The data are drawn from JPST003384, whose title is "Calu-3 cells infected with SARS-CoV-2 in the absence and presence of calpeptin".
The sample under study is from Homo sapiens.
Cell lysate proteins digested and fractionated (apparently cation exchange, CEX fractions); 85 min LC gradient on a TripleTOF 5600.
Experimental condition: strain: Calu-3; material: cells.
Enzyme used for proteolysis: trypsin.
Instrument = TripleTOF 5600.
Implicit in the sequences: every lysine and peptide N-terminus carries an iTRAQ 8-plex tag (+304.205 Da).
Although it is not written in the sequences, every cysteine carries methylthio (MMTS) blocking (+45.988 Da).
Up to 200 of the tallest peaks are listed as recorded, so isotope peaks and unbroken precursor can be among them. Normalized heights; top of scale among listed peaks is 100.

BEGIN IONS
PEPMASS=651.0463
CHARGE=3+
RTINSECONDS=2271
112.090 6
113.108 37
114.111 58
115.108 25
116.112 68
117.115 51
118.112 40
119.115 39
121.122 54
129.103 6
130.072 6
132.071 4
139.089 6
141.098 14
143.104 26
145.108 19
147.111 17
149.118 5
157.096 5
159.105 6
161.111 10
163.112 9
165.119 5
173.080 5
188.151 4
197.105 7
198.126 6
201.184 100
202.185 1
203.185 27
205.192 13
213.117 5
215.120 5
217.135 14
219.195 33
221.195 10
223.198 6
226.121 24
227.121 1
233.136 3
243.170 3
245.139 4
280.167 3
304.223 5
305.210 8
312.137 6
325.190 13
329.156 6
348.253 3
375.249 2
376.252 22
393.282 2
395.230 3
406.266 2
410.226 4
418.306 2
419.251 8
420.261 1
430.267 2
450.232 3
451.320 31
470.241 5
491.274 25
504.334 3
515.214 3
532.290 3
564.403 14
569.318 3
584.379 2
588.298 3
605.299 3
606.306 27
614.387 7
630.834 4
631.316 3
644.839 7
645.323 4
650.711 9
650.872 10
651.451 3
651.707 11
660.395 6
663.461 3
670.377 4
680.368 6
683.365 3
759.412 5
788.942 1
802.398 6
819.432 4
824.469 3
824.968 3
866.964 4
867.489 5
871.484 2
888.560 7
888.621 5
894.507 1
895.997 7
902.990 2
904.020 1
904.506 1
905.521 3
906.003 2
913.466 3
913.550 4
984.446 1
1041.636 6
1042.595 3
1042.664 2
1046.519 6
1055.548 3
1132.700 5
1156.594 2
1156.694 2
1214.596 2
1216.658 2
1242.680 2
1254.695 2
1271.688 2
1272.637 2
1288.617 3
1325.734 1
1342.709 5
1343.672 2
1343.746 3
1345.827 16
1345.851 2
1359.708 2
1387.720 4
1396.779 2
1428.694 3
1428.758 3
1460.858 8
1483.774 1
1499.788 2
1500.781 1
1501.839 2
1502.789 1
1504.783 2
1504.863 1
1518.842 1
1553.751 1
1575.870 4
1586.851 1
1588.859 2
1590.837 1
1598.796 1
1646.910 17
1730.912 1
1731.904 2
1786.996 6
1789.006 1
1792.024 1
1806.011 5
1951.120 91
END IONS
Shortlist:
1. ADDGRPFPQVIK (very high)
Mods: only the fixed ones
Calculated mass: 1950.1148 Da
Share of listed intensity explained: 49%
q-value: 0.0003
Source protein: Fructose-bisphosphate aldolase A (ALDOA, P04075)
Organism: Homo sapiens
Identified fragments: 451.320 y1; 564.403 y2; 663.461 y3; 1132.700 y7; 1345.827 y9; 1460.858 y10; 1575.870 y11; 376.252 b1; 491.274 b2; 606.306 b3; 819.432 b5; 644.839 b9²⁺; 1387.720 b10; 588.298 b3-H2O; 645.323 b4-H2O; 802.398 b5-NH3; 450.232 b6-NH3²⁺; 1046.519 b7-NH3; 1483.774 b11-NH3; 348.253 a1; 1951.120 precursor; 325.190 internal-PQV; 329.156 internal-DGR; 470.241 internal-PFPQ; 113.108 reporter; 114.111 reporter; 115.108 reporter; 116.112 reporter; 117.115 reporter; 118.112 reporter; 119.115 reporter; 121.122 reporter